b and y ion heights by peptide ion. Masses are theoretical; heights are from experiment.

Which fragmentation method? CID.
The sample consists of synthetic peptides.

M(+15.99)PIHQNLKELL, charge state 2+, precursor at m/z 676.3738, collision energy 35
m/z:610.826, intensity:100, assignment:b10 2+
m/z:554.284, intensity:72, assignment:b9 2+
m/z:554.330, intensity:72, assignment:y9 2+
m/z:850.424, intensity:27, assignment:b7
m/z:602.856, intensity:16, assignment:y10 2+
m/z:994.568, intensity:15, assignment:y8
m/z:978.519, intensity:13, assignment:b8
m/z:502.324, intensity:8, assignment:y4
m/z:489.763, intensity:7, assignment:b8 2+
m/z:358.180, intensity:7, assignment:b3
m/z:245.095, intensity:5, assignment:b2
m/z:245.186, intensity:5, assignment:y2
m/z:737.340, intensity:5, assignment:b6
m/z:623.297, intensity:5, assignment:b5
m/z:495.238, intensity:5, assignment:b4
m/z:857.509, intensity:5, assignment:y7
m/z:497.788, intensity:4, assignment:y8 2+
m/z:615.408, intensity:4, assignment:y5
m/z:729.451, intensity:3, assignment:y6
m/z:1107.562, intensity:3, assignment:b9
m/z:1107.652, intensity:3, assignment:y9
m/z:425.716, intensity:3, assignment:b7 2+
m/z:374.229, intensity:2, assignment:y3
m/z:369.174, intensity:1, assignment:b6 2+
m/z:1204.705, intensity:1, assignment:y10
m/z:1220.646, intensity:1, assignment:b10
m/z:312.152, intensity:1, assignment:b5 2+
m/z:429.258, intensity:1, assignment:y7 2+
m/z:365.229, intensity:1, assignment:y6 2+
m/z:308.207, intensity:1, assignment:y5 2+

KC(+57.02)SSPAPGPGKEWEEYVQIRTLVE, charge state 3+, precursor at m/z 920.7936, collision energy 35
m/z:858.504, intensity:100, assignment:y7
m/z:1150.560, intensity:91, assignment:b20 2+
m/z:631.287, intensity:87, assignment:b6
m/z:957.573, intensity:85, assignment:y8
m/z:617.362, intensity:80, assignment:y5
m/z:951.938, intensity:78, assignment:b17 2+
m/z:1236.624, intensity:72, assignment:y22 2+
m/z:1072.510, intensity:71, assignment:b19 2+
m/z:1120.636, intensity:70, assignment:y9
m/z:730.446, intensity:69, assignment:y6
m/z:1015.967, intensity:64, assignment:b18 2+
m/z:1249.679, intensity:63, assignment:y10
m/z:902.404, intensity:54, assignment:b16 2+
m/z:756.351, intensity:47, assignment:b14 2+
m/z:1307.160, intensity:40, assignment:b23 2+
m/z:847.425, intensity:40, assignment:y13 2+
m/z:1017.021, intensity:40, assignment:y17 2+
m/z:1067.530, intensity:26, assignment:b11
m/z:785.361, intensity:24, assignment:b8
m/z:1378.721, intensity:22, assignment:y11
m/z:988.510, intensity:21, assignment:y16 2+
m/z:820.872, intensity:21, assignment:b15 2+
m/z:1193.108, intensity:20, assignment:y21 2+
m/z:691.830, intensity:17, assignment:b13 2+
m/z:1564.801, intensity:17, assignment:y12
m/z:882.414, intensity:13, assignment:b9
m/z:598.790, intensity:11, assignment:b12 2+
m/z:939.435, intensity:11, assignment:b10
m/z:728.340, intensity:10, assignment:b7
m/z:463.197, intensity:9, assignment:b4
m/z:1196.573, intensity:7, assignment:b12
m/z:1693.843, intensity:7, assignment:y13
m/z:289.133, intensity:5, assignment:b2
m/z:470.221, intensity:5, assignment:b10 2+
m/z:461.261, intensity:4, assignment:y4
m/z:1201.084, intensity:4, assignment:b21 2+
m/z:560.250, intensity:3, assignment:b5
m/z:534.269, intensity:3, assignment:b11 2+
m/z:376.165, intensity:3, assignment:b3
m/z:1382.652, intensity:3, assignment:b13
m/z:316.147, intensity:3, assignment:b6 2+
m/z:1511.695, intensity:2, assignment:b14
m/z:393.184, intensity:2, assignment:b8 2+
m/z:625.343, intensity:2, assignment:y10 2+
m/z:479.290, intensity:2, assignment:y8 2+
m/z:360.213, intensity:1, assignment:y3
m/z:309.184, intensity:1, assignment:y5 2+
m/z:1976.012, intensity:1, assignment:y16
m/z:1821.938, intensity:1, assignment:y14
m/z:1640.737, intensity:1, assignment:b15

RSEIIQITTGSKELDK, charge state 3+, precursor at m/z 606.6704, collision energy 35
m/z:727.410, intensity:100, assignment:b6
m/z:877.463, intensity:58, assignment:y8
m/z:776.415, intensity:55, assignment:y7
m/z:486.267, intensity:54, assignment:b4
m/z:978.510, intensity:53, assignment:y9
m/z:599.351, intensity:52, assignment:b5
m/z:840.494, intensity:44, assignment:b7
m/z:489.759, intensity:39, assignment:y9 2+
m/z:471.274, intensity:29, assignment:b8 2+
m/z:439.235, intensity:23, assignment:y8 2+
m/z:722.394, intensity:22, assignment:b13 2+
m/z:1091.594, intensity:16, assignment:y10
m/z:504.266, intensity:16, assignment:y4
m/z:719.393, intensity:14, assignment:y6
m/z:941.541, intensity:13, assignment:b8
m/z:300.179, intensity:11, assignment:b5 2+
m/z:375.224, intensity:11, assignment:y3
m/z:778.936, intensity:11, assignment:b14 2+
m/z:723.414, intensity:9, assignment:y13 2+
m/z:364.208, intensity:9, assignment:b6 2+
m/z:373.183, intensity:8, assignment:b3
m/z:420.751, intensity:7, assignment:b7 2+
m/z:262.140, intensity:6, assignment:y2
m/z:388.711, intensity:6, assignment:y7 2+
m/z:632.361, intensity:5, assignment:y5
m/z:1042.589, intensity:5, assignment:b9
m/z:1186.643, intensity:3, assignment:b11
m/z:550.309, intensity:2, assignment:b10 2+
m/z:831.451, intensity:2, assignment:y15 2+
m/z:666.872, intensity:2, assignment:y12 2+
m/z:787.935, intensity:2, assignment:y14 2+
m/z:1099.611, intensity:2, assignment:b10
m/z:1219.653, intensity:2, assignment:y11
m/z:244.140, intensity:2, assignment:b2
m/z:360.200, intensity:2, assignment:y6 2+
m/z:657.872, intensity:1, assignment:b12 2+
m/z:521.798, intensity:1, assignment:b9 2+
m/z:593.825, intensity:1, assignment:b11 2+
m/z:316.684, intensity:1, assignment:y5 2+
m/z:610.330, intensity:1, assignment:y11 2+
m/z:187.095, intensity:1, assignment:b3 2+
m/z:1314.738, intensity:1, assignment:b12
m/z:188.116, intensity:1, assignment:y3 2+
m/z:1332.737, intensity:1, assignment:y12
m/z:1443.780, intensity:1, assignment:b13

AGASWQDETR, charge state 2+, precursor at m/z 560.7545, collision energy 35
m/z:648.295, intensity:100, assignment:y5
m/z:834.374, intensity:73, assignment:y6
m/z:520.236, intensity:72, assignment:y4
m/z:921.406, intensity:52, assignment:y7
m/z:496.725, intensity:48, assignment:y8 2+
m/z:461.207, intensity:27, assignment:y7 2+
m/z:276.167, intensity:23, assignment:y2
m/z:601.273, intensity:22, assignment:b6
m/z:473.214, intensity:21, assignment:b5
m/z:525.236, intensity:16, assignment:y9 2+
m/z:405.209, intensity:16, assignment:y3
m/z:287.135, intensity:12, assignment:b4
m/z:417.691, intensity:12, assignment:y6 2+
m/z:845.342, intensity:9, assignment:b8
m/z:716.300, intensity:9, assignment:b7
m/z:200.103, intensity:6, assignment:b3
m/z:175.119, intensity:6, assignment:y1
m/z:946.390, intensity:6, assignment:b9
m/z:992.443, intensity:5, assignment:y8
m/z:1049.465, intensity:2, assignment:y9
m/z:324.651, intensity:1, assignment:y5 2+

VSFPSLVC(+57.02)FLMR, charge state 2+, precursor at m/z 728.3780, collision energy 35
m/z:561.794, intensity:100, assignment:y9 2+
m/z:635.328, intensity:55, assignment:y10 2+
m/z:1122.580, intensity:46, assignment:y9
m/z:825.411, intensity:22, assignment:y6
m/z:1025.527, intensity:7, assignment:y8
m/z:306.159, intensity:7, assignment:y2
m/z:566.312, intensity:7, assignment:y4
m/z:631.345, intensity:7, assignment:b6
m/z:419.243, intensity:5, assignment:y3
m/z:938.495, intensity:5, assignment:y7
m/z:1150.597, intensity:4, assignment:b10
m/z:678.844, intensity:4, assignment:y11 2+
m/z:1281.637, intensity:3, assignment:b11
m/z:1269.648, intensity:2, assignment:y10
m/z:518.261, intensity:2, assignment:b5
m/z:890.444, intensity:2, assignment:b8
m/z:431.229, intensity:2, assignment:b4
m/z:413.209, intensity:2, assignment:y6 2+
m/z:513.267, intensity:2, assignment:y8 2+
m/z:1037.512, intensity:2, assignment:b9
m/z:334.176, intensity:1, assignment:b3
m/z:1356.680, intensity:1, assignment:y11

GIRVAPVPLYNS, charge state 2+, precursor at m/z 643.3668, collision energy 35
m/z:693.441, intensity:100, assignment:b7
m/z:593.293, intensity:76, assignment:y5
m/z:590.846, intensity:33, assignment:b11 2+
m/z:903.577, intensity:21, assignment:b9
m/z:594.372, intensity:19, assignment:b6
m/z:1066.641, intensity:17, assignment:b10
m/z:497.319, intensity:12, assignment:b5
m/z:533.824, intensity:12, assignment:b10 2+
m/z:789.414, intensity:11, assignment:y7
m/z:383.156, intensity:6, assignment:y3
m/z:790.493, intensity:4, assignment:b8
m/z:614.856, intensity:4, assignment:y11 2+
m/z:426.282, intensity:4, assignment:b4
m/z:860.451, intensity:3, assignment:y8
m/z:220.093, intensity:3, assignment:y2
m/z:452.292, intensity:2, assignment:b9 2+
m/z:327.214, intensity:2, assignment:b3
m/z:959.520, intensity:2, assignment:y9
m/z:395.750, intensity:1, assignment:b8 2+
m/z:496.240, intensity:1, assignment:y4
m/z:558.314, intensity:1, assignment:y10 2+
m/z:692.361, intensity:1, assignment:y6
m/z:1115.621, intensity:1, assignment:y10
m/z:1180.684, intensity:1, assignment:b11
m/z:347.224, intensity:1, assignment:b7 2+

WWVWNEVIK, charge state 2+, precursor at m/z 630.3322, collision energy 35
m/z:887.499, intensity:100, assignment:y7
m/z:788.430, intensity:54, assignment:y6
m/z:373.166, intensity:44, assignment:b2
m/z:602.351, intensity:19, assignment:y5
m/z:472.234, intensity:17, assignment:b3
m/z:1113.552, intensity:13, assignment:b8
m/z:359.265, intensity:6, assignment:y3
m/z:260.197, intensity:5, assignment:y2
m/z:1073.578, intensity:5, assignment:y8
m/z:488.308, intensity:4, assignment:y4
m/z:1000.468, intensity:4, assignment:b7
m/z:658.314, intensity:3, assignment:b4
m/z:901.399, intensity:2, assignment:b6
m/z:444.253, intensity:2, assignment:y7 2+
m/z:537.293, intensity:1, assignment:y8 2+
m/z:772.357, intensity:1, assignment:b5
m/z:394.719, intensity:1, assignment:y6 2+

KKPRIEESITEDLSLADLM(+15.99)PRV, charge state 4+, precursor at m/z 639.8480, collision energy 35
m/z:729.384, intensity:100, assignment:b19 3+
m/z:371.240, intensity:38, assignment:y3
m/z:631.360, intensity:28, assignment:y5
m/z:746.387, intensity:27, assignment:y6
m/z:817.424, intensity:25, assignment:y7
m/z:813.769, intensity:19, assignment:b21 3+
m/z:813.938, intensity:19, assignment:b14 2+
m/z:770.422, intensity:19, assignment:b13 2+
m/z:518.276, intensity:17, assignment:y4
m/z:870.481, intensity:11, assignment:b15 2+
m/z:623.329, intensity:11, assignment:y11 2+
m/z:623.435, intensity:11, assignment:b5
m/z:963.513, intensity:10, assignment:b17 2+
m/z:509.273, intensity:7, assignment:y9 2+
m/z:513.951, intensity:6, assignment:b13 3+
m/z:713.880, intensity:6, assignment:b12 2+
m/z:541.322, intensity:6, assignment:b9 2+
m/z:542.961, intensity:5, assignment:b14 3+
m/z:465.758, intensity:5, assignment:y8 2+
m/z:476.256, intensity:4, assignment:b12 3+
m/z:409.215, intensity:3, assignment:y7 2+
m/z:761.735, intensity:3, assignment:b20 3+
m/z:510.351, intensity:3, assignment:b4
m/z:930.508, intensity:3, assignment:y8
m/z:905.999, intensity:3, assignment:b16 2+
m/z:1017.540, intensity:3, assignment:y9
m/z:656.367, intensity:2, assignment:b11 2+
m/z:738.374, intensity:2, assignment:y13 2+
m/z:810.097, intensity:2, assignment:y21 3+
m/z:794.916, intensity:2, assignment:y14 2+
m/z:752.478, intensity:2, assignment:b6
m/z:767.398, intensity:1, assignment:y20 3+
m/z:838.432, intensity:1, assignment:y15 2+
m/z:642.677, intensity:1, assignment:b17 3+
m/z:316.183, intensity:1, assignment:y5 2+
m/z:354.250, intensity:1, assignment:b3
m/z:274.187, intensity:1, assignment:y2
m/z:735.047, intensity:1, assignment:y19 3+
m/z:441.264, intensity:1, assignment:b7 2+
m/z:361.217, intensity:1, assignment:b9 3+
m/z:881.520, intensity:1, assignment:b7
m/z:967.475, intensity:1, assignment:y17 2+
m/z:257.197, intensity:1, assignment:b2
m/z:1150.594, intensity:1, assignment:y20 2+
m/z:259.641, intensity:1, assignment:y4 2+
m/z:968.552, intensity:1, assignment:b8
m/z:1093.572, intensity:1, assignment:b19 2+
m/z:312.221, intensity:1, assignment:b5 2+
m/z:1081.636, intensity:1, assignment:b9
m/z:1130.624, intensity:1, assignment:y10
m/z:186.124, intensity:1, assignment:y3 2+
m/z:1182.684, intensity:1, assignment:b10
m/z:1426.754, intensity:1, assignment:b12
m/z:1142.099, intensity:1, assignment:b20 2+

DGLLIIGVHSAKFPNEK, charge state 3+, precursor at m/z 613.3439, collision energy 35
m/z:720.404, intensity:100, assignment:y13 2+
m/z:776.946, intensity:90, assignment:y14 2+
m/z:663.862, intensity:74, assignment:y12 2+
m/z:286.140, intensity:23, assignment:b3
m/z:607.320, intensity:20, assignment:y11 2+
m/z:399.224, intensity:15, assignment:b4
m/z:512.308, intensity:12, assignment:b5
m/z:762.414, intensity:8, assignment:y6
m/z:578.809, intensity:8, assignment:y10 2+
m/z:529.275, intensity:7, assignment:y9 2+
m/z:846.459, intensity:4, assignment:b16 2+
m/z:460.745, intensity:4, assignment:y8 2+
m/z:676.390, intensity:3, assignment:b13 2+
m/z:833.452, intensity:3, assignment:y7
m/z:833.488, intensity:3, assignment:y15 2+
m/z:634.320, intensity:3, assignment:y5
m/z:781.482, intensity:2, assignment:b8
m/z:487.251, intensity:2, assignment:y4
m/z:390.198, intensity:2, assignment:y3
m/z:625.392, intensity:2, assignment:b6
m/z:682.413, intensity:2, assignment:b7
m/z:920.484, intensity:2, assignment:y8
m/z:602.856, intensity:1, assignment:b12 2+
m/z:918.541, intensity:1, assignment:b9
m/z:538.809, intensity:1, assignment:b11 2+
m/z:417.229, intensity:1, assignment:y7 2+
m/z:1076.610, intensity:1, assignment:b11
m/z:503.290, intensity:1, assignment:b10 2+
m/z:459.774, intensity:1, assignment:b9 2+
m/z:244.129, intensity:1, assignment:y4 2+
m/z:861.999, intensity:1, assignment:y16 2+
m/z:276.155, intensity:1, assignment:y2
m/z:1005.573, intensity:1, assignment:b10
m/z:1057.542, intensity:1, assignment:y9
m/z:173.056, intensity:1, assignment:b2
m/z:1213.632, intensity:1, assignment:y11
m/z:1156.611, intensity:1, assignment:y10
m/z:1204.705, intensity:1, assignment:b12

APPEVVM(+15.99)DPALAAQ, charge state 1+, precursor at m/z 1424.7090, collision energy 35
m/z:1207.603, intensity:100, assignment:b12
m/z:855.392, intensity:96, assignment:b8
m/z:1136.566, intensity:84, assignment:b11
m/z:1278.640, intensity:69, assignment:b13
m/z:1256.619, intensity:24, assignment:y12
m/z:1023.482, intensity:18, assignment:b10
m/z:740.365, intensity:17, assignment:b7
m/z:593.329, intensity:10, assignment:b6
m/z:1353.672, intensity:10, assignment:y13
m/z:494.261, intensity:8, assignment:b5
m/z:952.444, intensity:7, assignment:b9
m/z:570.325, intensity:7, assignment:y6
m/z:832.387, intensity:5, assignment:y8
m/z:931.455, intensity:4, assignment:y9
m/z:1030.524, intensity:2, assignment:y10
m/z:685.352, intensity:1, assignment:y7
m/z:395.193, intensity:1, assignment:b4
m/z:1159.566, intensity:1, assignment:y11
m/z:473.272, intensity:1, assignment:y5

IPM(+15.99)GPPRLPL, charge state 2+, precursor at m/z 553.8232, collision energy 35
m/z:497.281, intensity:100, assignment:y9 2+
m/z:749.467, intensity:13, assignment:y7
m/z:692.445, intensity:9, assignment:y6
m/z:448.755, intensity:8, assignment:y8 2+
m/z:488.276, intensity:7, assignment:b9 2+
m/z:896.502, intensity:7, assignment:y8
m/z:229.155, intensity:5, assignment:y2
m/z:878.492, intensity:5, assignment:b8
m/z:415.201, intensity:3, assignment:b4
m/z:346.726, intensity:3, assignment:y6 2+
m/z:595.393, intensity:2, assignment:y5
m/z:765.408, intensity:2, assignment:b7
m/z:383.207, intensity:2, assignment:b7 2+
m/z:211.144, intensity:2, assignment:b2
m/z:439.749, intensity:2, assignment:b8 2+
m/z:342.239, intensity:1, assignment:y3
m/z:993.555, intensity:1, assignment:y9
m/z:358.180, intensity:1, assignment:b3
m/z:975.544, intensity:1, assignment:b9
m/z:512.254, intensity:1, assignment:b5
m/z:375.237, intensity:1, assignment:y7 2+
m/z:609.307, intensity:1, assignment:b6
m/z:298.200, intensity:1, assignment:y5 2+